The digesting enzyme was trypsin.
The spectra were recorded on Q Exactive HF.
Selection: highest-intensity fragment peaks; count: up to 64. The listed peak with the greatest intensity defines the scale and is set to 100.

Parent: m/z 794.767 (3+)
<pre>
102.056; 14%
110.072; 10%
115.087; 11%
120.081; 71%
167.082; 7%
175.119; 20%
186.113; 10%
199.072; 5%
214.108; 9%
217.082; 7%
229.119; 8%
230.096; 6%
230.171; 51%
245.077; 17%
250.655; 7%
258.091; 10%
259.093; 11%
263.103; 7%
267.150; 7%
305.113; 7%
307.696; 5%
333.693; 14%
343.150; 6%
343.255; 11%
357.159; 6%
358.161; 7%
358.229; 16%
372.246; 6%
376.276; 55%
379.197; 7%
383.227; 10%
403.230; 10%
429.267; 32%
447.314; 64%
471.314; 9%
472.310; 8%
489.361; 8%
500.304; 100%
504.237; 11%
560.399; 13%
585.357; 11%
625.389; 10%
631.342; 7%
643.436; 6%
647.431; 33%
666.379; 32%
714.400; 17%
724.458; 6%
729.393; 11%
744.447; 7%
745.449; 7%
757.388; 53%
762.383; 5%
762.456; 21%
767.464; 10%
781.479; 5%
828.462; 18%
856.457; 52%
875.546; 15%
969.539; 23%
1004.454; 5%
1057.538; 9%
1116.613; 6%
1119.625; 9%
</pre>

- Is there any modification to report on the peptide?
  Reportable modification: yes; a TMT 6/10/11-plex tag on the N-terminus, carbamidomethylation on C5 and a TMT 6/10/11-plex tag on K17.

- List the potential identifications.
  (tmt)-QAAPC(cam)VLFFDELDSIAK(tmt)
Estimated probability: 99%
Not ruled out: none

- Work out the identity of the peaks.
  102.056 [E immonium]; 120.081 [F immonium]; 217.082 [int DE-CO]; 229.119 [int LD]; 230.096 [int PC(cam)-CO]; 230.171 [whole tag]; 245.077 [int DE]; 258.091 [int PC(cam)]; 263.103 [int FD]; 357.159 [int PC(cam)V]; 358.161 [int DEL]; 358.229 [b1]; 376.276 [y1]; 429.267 [b2]; 447.314 [y2]; 472.310 [a3]; 500.304 [b3]; 560.399 [y3]; 647.431 [y4]; 729.393 [a5]; 744.447 [y5-H2O]; 757.388 [b5]; 762.456 [y5]; 828.462 [a6]; 856.457 [b6]; 875.546 [y6]; 969.539 [b7]; 1116.613 [b8]

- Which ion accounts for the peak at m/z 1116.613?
  m/z 1116.613 represents b8, namely the first 8 residues (QAAPCVLF), charge 1+.

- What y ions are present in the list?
  y1, y2, y3, y4, y5 and y6.